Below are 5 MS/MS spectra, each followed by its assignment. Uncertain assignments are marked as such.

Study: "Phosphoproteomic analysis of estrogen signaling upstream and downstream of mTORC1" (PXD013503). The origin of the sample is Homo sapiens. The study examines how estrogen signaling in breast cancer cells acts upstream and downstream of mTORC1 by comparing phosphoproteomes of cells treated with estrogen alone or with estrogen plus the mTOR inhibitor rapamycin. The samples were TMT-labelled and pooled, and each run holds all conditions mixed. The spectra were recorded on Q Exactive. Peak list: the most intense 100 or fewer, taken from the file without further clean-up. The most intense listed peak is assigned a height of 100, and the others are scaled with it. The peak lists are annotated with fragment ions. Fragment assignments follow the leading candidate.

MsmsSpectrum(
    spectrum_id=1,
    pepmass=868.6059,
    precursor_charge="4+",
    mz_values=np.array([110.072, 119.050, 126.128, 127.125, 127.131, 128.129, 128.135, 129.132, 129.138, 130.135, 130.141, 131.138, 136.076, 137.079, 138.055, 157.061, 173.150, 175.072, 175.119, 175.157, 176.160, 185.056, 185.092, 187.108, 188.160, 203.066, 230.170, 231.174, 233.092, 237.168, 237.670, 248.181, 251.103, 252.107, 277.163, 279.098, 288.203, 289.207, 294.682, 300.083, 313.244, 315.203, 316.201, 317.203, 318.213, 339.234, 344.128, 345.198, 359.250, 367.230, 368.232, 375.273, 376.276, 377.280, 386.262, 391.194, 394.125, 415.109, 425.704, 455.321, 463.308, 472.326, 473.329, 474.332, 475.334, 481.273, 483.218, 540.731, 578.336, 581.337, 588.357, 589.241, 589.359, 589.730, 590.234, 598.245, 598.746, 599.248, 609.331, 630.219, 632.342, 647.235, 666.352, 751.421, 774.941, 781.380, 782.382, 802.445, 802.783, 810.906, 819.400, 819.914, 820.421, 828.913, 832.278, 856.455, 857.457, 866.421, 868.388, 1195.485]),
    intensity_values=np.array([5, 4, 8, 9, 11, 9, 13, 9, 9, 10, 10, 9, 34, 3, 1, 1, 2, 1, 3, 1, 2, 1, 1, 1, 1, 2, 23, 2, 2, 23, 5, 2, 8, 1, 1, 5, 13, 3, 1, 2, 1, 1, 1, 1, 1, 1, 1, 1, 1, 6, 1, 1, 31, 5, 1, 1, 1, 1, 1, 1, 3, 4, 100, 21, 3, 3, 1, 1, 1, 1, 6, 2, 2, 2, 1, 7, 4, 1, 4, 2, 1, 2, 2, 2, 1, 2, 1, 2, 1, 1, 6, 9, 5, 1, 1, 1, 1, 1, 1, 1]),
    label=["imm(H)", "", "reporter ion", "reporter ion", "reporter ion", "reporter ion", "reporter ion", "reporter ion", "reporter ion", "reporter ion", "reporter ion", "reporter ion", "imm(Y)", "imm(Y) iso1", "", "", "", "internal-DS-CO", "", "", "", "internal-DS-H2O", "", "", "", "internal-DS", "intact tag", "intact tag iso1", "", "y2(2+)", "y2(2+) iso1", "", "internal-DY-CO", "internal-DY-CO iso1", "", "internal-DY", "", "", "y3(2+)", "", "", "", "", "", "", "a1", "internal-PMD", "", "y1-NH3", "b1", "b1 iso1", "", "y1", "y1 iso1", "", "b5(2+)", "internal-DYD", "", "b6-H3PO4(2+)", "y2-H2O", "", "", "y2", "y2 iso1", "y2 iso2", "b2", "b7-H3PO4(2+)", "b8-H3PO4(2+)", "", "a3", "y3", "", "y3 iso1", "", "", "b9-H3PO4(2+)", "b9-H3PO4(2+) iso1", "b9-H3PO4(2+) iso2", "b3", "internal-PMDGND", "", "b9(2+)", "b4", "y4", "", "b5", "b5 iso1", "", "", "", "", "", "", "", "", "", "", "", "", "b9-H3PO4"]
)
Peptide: [TMT6plex]-HNQGDS[Phospho]DDDVEETHPMDGNDSDYDPK[TMT6plex] with an M+1 precursor, 0.98

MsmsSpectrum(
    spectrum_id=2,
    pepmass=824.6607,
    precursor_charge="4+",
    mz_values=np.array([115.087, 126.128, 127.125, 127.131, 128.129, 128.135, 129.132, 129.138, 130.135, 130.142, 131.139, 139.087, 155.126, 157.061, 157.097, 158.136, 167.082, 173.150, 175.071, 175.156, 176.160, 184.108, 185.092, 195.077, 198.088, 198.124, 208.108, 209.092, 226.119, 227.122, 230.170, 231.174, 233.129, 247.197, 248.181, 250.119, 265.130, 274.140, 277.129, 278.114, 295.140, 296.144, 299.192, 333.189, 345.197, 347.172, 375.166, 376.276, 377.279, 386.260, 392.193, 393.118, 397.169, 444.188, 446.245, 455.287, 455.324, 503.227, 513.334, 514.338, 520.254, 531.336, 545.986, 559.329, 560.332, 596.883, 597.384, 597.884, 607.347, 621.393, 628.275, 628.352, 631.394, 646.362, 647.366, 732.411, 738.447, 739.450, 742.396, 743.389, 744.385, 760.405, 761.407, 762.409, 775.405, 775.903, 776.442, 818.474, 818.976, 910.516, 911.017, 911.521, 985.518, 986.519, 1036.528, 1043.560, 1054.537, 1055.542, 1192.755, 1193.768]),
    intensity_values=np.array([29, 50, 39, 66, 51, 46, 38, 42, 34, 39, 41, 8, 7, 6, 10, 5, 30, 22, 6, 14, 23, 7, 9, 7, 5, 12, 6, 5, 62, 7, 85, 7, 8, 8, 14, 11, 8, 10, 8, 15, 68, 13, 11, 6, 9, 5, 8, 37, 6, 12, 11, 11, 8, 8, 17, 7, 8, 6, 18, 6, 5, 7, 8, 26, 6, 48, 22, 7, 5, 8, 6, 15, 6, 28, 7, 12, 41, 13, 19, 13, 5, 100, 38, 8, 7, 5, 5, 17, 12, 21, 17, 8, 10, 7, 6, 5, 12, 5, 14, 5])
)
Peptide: not identified

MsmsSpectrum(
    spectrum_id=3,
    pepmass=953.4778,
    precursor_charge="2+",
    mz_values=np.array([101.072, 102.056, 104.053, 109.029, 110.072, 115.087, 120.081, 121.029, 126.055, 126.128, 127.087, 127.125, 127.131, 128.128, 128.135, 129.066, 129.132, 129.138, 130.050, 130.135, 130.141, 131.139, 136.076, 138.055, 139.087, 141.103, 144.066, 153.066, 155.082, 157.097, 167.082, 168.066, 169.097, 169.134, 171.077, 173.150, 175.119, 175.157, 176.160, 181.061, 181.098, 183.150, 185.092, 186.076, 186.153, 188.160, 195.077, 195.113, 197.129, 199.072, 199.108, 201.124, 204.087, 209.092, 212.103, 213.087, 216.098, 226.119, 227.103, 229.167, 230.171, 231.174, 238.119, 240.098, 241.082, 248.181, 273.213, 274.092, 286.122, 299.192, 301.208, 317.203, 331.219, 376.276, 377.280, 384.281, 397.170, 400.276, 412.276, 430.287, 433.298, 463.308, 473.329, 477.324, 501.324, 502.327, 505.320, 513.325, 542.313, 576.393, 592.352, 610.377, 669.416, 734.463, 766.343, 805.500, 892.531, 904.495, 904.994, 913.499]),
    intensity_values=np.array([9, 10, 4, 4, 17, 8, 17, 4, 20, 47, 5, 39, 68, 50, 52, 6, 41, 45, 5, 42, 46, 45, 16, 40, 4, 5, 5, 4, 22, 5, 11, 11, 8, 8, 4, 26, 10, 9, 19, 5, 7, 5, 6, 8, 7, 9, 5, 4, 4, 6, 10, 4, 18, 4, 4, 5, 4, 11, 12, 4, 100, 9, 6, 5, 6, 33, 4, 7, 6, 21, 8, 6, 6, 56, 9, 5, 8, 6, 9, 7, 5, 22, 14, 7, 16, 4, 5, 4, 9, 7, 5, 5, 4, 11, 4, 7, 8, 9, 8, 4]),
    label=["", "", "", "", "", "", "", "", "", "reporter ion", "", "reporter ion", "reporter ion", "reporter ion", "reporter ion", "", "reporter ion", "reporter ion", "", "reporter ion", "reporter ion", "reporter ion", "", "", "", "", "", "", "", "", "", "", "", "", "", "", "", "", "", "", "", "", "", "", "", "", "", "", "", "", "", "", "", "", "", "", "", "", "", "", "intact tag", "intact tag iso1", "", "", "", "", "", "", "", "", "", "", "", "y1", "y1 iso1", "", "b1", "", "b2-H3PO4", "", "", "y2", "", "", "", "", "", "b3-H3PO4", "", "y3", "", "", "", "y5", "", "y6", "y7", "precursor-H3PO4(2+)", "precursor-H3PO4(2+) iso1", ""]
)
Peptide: [TMT6plex]-S[Phospho]LTGC[Carbamidomethyl]WSAGTISK[TMT6plex], 0.65 or [TMT6plex]-SLT[Phospho]GC[Carbamidomethyl]WSAGTISK[TMT6plex], 0.35

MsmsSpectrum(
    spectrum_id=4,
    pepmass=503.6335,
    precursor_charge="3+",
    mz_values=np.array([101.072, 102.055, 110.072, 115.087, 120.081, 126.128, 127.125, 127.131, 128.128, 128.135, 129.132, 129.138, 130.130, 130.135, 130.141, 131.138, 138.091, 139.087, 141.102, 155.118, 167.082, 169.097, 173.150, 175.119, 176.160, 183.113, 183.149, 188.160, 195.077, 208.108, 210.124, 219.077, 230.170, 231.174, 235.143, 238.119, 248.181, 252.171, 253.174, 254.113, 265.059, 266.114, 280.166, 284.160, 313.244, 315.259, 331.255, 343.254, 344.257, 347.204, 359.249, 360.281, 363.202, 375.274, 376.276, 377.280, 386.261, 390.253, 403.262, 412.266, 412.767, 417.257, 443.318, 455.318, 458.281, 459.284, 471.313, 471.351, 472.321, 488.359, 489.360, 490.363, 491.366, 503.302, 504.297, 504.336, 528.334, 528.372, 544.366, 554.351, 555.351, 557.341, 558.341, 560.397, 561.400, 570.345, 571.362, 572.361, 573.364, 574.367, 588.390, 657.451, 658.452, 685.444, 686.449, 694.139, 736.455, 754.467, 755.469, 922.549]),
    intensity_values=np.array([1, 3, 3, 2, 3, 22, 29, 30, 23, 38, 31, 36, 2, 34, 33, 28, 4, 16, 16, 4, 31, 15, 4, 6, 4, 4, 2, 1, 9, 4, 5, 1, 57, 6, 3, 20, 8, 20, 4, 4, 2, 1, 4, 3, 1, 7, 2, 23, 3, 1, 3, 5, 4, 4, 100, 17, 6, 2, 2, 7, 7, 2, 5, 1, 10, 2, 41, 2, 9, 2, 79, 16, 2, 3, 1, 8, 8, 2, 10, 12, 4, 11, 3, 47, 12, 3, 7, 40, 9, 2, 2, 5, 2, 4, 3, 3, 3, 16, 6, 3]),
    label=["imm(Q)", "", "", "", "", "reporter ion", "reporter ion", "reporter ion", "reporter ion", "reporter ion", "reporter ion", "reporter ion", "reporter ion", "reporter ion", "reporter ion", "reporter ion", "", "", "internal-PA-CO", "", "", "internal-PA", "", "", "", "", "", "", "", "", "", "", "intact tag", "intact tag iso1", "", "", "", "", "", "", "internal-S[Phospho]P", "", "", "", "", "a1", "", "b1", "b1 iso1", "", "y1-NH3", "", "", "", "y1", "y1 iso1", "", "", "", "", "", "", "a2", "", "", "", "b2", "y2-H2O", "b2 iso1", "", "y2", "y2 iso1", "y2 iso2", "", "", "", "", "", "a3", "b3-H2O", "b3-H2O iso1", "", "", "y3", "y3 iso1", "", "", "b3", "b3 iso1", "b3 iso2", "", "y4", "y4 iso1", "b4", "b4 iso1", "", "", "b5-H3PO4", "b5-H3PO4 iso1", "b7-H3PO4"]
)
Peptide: [TMT6plex]-LQTLS[Phospho]PALK[TMT6plex], 0.99

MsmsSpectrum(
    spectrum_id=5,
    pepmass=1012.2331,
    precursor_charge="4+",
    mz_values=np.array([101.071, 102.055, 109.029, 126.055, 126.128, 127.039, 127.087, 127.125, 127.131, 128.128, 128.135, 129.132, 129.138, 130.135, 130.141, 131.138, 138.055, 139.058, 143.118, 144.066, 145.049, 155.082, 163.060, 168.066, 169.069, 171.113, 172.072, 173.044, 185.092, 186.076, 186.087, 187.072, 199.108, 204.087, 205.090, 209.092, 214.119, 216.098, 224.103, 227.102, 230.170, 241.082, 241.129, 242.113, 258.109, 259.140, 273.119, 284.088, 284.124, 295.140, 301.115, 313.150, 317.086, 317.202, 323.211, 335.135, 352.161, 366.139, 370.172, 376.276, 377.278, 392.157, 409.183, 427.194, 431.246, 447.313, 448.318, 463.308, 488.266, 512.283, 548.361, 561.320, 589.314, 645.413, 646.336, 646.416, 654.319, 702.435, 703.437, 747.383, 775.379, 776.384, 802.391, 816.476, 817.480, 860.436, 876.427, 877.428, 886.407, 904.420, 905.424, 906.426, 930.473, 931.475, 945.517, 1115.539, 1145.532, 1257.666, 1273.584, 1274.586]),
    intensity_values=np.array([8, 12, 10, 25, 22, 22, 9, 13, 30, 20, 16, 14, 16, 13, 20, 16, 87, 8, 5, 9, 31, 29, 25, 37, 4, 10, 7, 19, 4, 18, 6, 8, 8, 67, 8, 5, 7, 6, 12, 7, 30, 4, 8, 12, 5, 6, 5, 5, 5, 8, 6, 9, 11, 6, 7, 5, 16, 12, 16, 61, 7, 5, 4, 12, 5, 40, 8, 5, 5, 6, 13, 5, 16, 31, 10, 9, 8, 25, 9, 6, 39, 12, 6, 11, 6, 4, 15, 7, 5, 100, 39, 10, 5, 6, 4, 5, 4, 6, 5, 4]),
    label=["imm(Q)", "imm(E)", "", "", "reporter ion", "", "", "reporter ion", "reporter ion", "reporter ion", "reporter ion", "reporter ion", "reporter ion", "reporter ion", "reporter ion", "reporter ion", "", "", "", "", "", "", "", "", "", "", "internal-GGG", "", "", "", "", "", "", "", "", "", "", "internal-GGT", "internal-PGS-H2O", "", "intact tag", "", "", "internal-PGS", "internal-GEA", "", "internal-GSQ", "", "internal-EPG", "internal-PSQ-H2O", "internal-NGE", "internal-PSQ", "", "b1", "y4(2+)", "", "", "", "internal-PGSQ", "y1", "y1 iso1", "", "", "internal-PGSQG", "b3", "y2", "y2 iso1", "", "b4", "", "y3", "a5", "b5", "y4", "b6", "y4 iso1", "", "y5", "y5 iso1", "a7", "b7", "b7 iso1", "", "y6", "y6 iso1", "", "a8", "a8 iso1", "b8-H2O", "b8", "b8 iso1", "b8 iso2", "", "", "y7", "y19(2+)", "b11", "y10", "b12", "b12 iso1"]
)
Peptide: [TMT6plex]-SGGGTGEEPGSQGLNGEAGPEDSTRETPSQENGPTAK[TMT6plex] with an M+2 precursor, 0.90 or [TMT6plex]-SGGGTGEEPGSQGLN[Deamidated]GEAGPEDSTRETPSQENGPTAK[TMT6plex] with an M+1 precursor, 0.05